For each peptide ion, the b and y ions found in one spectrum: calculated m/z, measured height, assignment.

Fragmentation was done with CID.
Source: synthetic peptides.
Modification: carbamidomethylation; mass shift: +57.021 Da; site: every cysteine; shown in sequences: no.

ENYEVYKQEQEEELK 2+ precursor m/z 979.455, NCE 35
ion 1323.643: 1.00 <y10>
ion 1160.579: 0.71 <y9>
ion 1032.484: 0.51 <y8>
ion 518.282: 0.35 <y4>
ion 904.426: 0.35 <y7>
ion 1422.711: 0.33 <y11>
ion 857.912: 0.31 <y13 2+>
ion 914.934: 0.26 <y14 2+>
ion 776.380: 0.22 <y12 2+>
ion 389.239: 0.21 <y3>
ion 775.383: 0.17 <y6>
ion 711.859: 0.15 <y11 2+>
ion 1698.713: 0.14 <b13>
ion 1183.527: 0.12 <b9>
ion 635.267: 0.11 <b5>
ion 647.325: 0.11 <y5>
ion 906.402: 0.11 <b14 2+>
ion 1551.754: 0.11 <y12>
ion 1054.484: 0.10 <b8>
ion 407.156: 0.08 <b3>
ion 536.199: 0.08 <b4>
ion 798.330: 0.08 <b6>
ion 1440.628: 0.08 <b11>
ion 1311.585: 0.07 <b10>
ion 1569.670: 0.07 <b12>
ion 849.860: 0.06 <b13 2+>
ion 1811.797: 0.06 <b14>
ion 662.325: 0.04 <y10 2+>
ion 516.746: 0.03 <y8 2+>
ion 580.793: 0.03 <y9 2+>
ion 785.339: 0.03 <b12 2+>
ion 926.425: 0.03 <b7>
ion 720.818: 0.01 <b11 2+>

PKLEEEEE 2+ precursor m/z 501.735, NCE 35
ion 855.409: 1.00 <b7>
ion 428.208: 0.54 <b7 2+>
ion 726.367: 0.41 <b6>
ion 468.282: 0.24 <b4>
ion 597.324: 0.22 <b5>
ion 148.060: 0.14 <y1>
ion 777.315: 0.13 <y6>
ion 226.155: 0.11 <b2>
ion 277.103: 0.08 <y2>
ion 339.239: 0.07 <b3>
ion 535.188: 0.07 <y4>
ion 299.166: 0.05 <b5 2+>
ion 905.410: 0.05 <y7>
ion 363.687: 0.04 <b6 2+>
ion 406.146: 0.04 <y3>
ion 664.231: 0.03 <y5>
ion 453.209: 0.02 <y7 2+>

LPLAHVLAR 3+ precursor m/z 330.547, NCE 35
ion 438.774: 1.00 <y8 2+>
ion 390.248: 0.26 <y7 2+>
ion 359.240: 0.05 <y3>
ion 211.144: 0.03 <b2>
ion 298.187: 0.03 <y5 2+>
ion 316.200: 0.03 <b6 2+>
ion 229.658: 0.02 <y4 2+>
ion 266.666: 0.02 <b5 2+>
ion 458.309: 0.02 <y4>
ion 532.324: 0.02 <b5>
ion 175.119: 0.01 <y1>
ion 246.156: 0.01 <y2>

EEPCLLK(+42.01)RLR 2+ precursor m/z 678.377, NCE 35
ion 549.334: 1.00 <y8 2+>
ion 614.410: 0.30 <y4>
ion 1181.635: 0.05 <b9>
ion 288.203: 0.02 <y2>
ion 1068.551: 0.02 <b8>
ion 420.793: 0.01 <y6 2+>
ion 500.808: 0.01 <y7 2+>